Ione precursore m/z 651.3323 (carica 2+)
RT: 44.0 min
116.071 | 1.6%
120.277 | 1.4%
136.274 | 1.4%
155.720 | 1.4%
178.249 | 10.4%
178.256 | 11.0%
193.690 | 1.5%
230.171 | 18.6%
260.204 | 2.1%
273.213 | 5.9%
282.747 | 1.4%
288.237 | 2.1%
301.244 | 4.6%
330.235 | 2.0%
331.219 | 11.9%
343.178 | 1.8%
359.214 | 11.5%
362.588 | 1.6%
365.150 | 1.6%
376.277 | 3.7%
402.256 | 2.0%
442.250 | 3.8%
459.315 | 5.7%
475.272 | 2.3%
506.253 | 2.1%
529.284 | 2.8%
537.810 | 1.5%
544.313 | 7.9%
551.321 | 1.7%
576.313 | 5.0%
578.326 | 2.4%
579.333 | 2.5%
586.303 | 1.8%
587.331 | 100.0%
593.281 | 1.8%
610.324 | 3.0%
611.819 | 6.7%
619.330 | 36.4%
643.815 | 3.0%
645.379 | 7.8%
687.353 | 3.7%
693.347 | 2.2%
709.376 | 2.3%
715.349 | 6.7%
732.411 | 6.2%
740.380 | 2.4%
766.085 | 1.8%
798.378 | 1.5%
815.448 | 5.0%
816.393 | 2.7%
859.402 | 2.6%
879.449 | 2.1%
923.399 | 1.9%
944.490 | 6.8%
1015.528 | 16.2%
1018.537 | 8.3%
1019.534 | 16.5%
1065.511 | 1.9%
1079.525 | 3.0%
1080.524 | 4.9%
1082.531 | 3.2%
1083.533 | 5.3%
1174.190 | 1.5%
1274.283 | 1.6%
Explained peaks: {"y_1 +K[+229.1629]": 376.28, "y_4 +GEM[+15.9949]": 709.38, "b_1 +[+229.1629]-E": 359.21, "b_2 +M[+15.9949]": 506.25, "b_3 +S": 593.28, "y_2-CH4SO": 459.32, "y_4-CH4SO": 645.38, "y_5-CH4SO": 732.41, "y_6-CH4SO": 879.45, "b_2-CH4SO": 442.25, "b_3-CH4SO": 529.28, "b_4-CH4SO": 586.30, "b_5-CH4SO": 715.35, "a_1": 331.22, "prec-CH4SO++": 619.33, "cleaved tag": 230.17}
Call: [+229.1629]-EM[+15.9949]SGEM[+15.9949]K[+229.1629] [very likely]
From protein: Flagellar hook-length control protein (Dhaf_4126, B8FTP3)
Location: 173-179
Taxon: Desulfitobacterium hafniense
Precursor neutral mass: 1300.650 Da

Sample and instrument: The sample material stems from Desulfitobacterium hafniense DCB-2. The sample: strain: DCB-2; material: cells; extract: OFF-Gel peptide fraction; fraction: 02. The peptides come from proteins digested with trypsin. Data were collected with HCD fragmentation on Orbitrap Fusion Lumos.